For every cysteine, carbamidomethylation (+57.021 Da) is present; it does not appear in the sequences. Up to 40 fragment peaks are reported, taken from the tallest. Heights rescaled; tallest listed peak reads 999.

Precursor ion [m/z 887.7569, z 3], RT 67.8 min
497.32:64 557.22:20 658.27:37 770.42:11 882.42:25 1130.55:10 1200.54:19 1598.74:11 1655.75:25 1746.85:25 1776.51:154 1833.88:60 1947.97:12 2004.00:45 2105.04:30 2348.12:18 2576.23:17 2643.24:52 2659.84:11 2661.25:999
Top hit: SPEDQTGISGGVASFVCQATGDPKPR
Conf.: 0.90
Mods: only the fixed ones | Calculated mass: 2660.2500 Da | Bonds covered: 7 of 25 | Neutral mass: 2660.249 Da | Residues whose order the peaks leave open: S1-E3, D4-Q5, G7-I8, G10-A19, T20-D22, P23-R26
Peak assignments: 497.32 y4+ | 557.22 b5+ | 658.27 b6+ | 770.42 y7+ | 1746.85 y17+ | 1833.88 y18+ | 2004.00 y20+ | 2105.04 y21+ | 2348.12 y23+ | 2661.25 precursor+

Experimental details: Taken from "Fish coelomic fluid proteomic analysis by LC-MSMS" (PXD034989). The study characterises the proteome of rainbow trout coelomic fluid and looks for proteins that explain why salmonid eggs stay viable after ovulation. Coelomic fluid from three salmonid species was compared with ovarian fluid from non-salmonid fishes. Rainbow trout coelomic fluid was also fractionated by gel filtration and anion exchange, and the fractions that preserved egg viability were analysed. Protein digestion was performed with trypsin. Spectra from timsTOF Pro.